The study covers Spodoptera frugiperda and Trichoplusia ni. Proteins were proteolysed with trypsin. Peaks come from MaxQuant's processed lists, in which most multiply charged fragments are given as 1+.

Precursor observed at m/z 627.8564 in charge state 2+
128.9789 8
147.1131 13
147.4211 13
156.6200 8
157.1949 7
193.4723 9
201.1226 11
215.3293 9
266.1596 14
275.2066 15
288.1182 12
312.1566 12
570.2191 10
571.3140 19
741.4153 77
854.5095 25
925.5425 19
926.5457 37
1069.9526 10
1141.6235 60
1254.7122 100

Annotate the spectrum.
147.1131: y1 +K
275.2066: y2 +K
741.4153: y6
854.5095: y7 +L
925.5425: y8 +A
1141.6235: y10 +SE
571.3140: y10++
201.1226: b2 +IS
312.1566: b3-H2O
266.1596: int. HK
288.1182: int. SEA

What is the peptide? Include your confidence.
ISEALTEVHKK (confident, 99%)

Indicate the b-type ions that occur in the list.
b2.